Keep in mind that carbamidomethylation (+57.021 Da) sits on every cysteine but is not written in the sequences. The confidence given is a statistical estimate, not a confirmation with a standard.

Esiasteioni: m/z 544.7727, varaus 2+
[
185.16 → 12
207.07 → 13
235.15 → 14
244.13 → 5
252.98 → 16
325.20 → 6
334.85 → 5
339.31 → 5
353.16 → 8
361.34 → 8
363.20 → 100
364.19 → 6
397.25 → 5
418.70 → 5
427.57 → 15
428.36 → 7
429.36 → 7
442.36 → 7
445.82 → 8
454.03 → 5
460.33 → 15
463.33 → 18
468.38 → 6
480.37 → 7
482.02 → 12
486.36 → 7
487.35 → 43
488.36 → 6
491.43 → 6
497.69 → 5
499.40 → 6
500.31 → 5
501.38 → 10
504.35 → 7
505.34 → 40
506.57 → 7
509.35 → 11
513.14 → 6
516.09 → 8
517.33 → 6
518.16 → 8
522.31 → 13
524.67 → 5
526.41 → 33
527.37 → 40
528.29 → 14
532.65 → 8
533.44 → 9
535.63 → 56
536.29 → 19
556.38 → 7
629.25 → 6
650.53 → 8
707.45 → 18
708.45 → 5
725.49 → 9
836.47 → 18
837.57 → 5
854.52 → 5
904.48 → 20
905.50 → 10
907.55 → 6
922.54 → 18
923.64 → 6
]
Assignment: YAEGYPGR[Label:13C(6)15N(4)]R[Label:13C(6)15N(4)]
Reliability: high
Close rivals: none
Mods: a heavy SILAC label on R8 and a heavy SILAC label on R9 | Theoretical neutral mass: 1087.5314 Da | Precursor mass error: -0.5 ppm | Backbone bonds with an ion: 6 of 8 | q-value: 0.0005 | From protein: Serine hydroxymethyltransferase (glyA, A6QIV7) | Taxon: Staphylococcus aureus
Explained peaks: {"185.16": "y(1)", "505.34": "y(4)", "334.85": "y(5)++", "725.49": "y(6)", "363.20": "y(6)++", "854.52": "y(7)", "463.33": "y(8)++", "235.15": "b(2)", "364.19": "b(3)", "904.48": "b(8)", "707.45": "y(6)-H2O", "836.47": "y(7)-H2O", "907.55": "y(8)-H2O", "207.07": "a(2)", "535.63": "precursor-H2O++", "837.57": "y(7)-H2O isotope", "905.50": "b(8) isotope"}

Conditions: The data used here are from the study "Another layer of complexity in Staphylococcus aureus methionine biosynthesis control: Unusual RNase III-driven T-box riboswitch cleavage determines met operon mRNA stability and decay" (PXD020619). Material from Staphylococcus aureus subsp. aureus str. Newman was analysed. For digestion, trypsin was used. Peptides were fragmented with CID. Expect fragment mass errors of up to 0.5 m/z.